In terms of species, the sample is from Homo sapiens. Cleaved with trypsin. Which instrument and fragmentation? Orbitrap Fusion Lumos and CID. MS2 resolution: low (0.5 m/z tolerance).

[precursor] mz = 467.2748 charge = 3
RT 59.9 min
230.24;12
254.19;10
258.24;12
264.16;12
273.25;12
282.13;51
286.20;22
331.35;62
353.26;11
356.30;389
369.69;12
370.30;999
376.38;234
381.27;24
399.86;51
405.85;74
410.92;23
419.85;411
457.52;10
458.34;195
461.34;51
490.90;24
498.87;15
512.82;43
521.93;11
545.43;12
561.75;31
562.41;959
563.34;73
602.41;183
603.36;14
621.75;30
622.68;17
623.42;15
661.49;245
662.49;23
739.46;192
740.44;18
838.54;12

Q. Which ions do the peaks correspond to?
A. y1 +K(tmt) (376.38), y2 +W (562.41), y3 +V (661.49), y3²⁺ (331.35), y4²⁺ +H (399.86), y5³⁺ +G (286.20), b2 +(tmt)-LD (458.34), b4 +SG (602.41), b5 +H (739.46), b5²⁺ (370.30), b6 +V (838.54), b6²⁺ (419.85), b7²⁺ +W (512.82), b6-H2O²⁺ (410.92), prec-H2O³⁺ (461.34), y2 isotope (563.34), b4 isotope (603.36), y3 isotope (662.49), b5 isotope (740.44)

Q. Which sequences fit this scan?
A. (tmt)-LDSGHVWK(tmt)
Probability correct: 99%
Other candidates: -

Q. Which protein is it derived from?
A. FYVE, RhoGEF and PH domain-containing protein 3 (FGD3, Q5JSP0), residues 666 to 673.

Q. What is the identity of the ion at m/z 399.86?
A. The peak at m/z 399.86 belongs to y4²⁺, i.e. the last 4 residues (HVWK), charge 2+.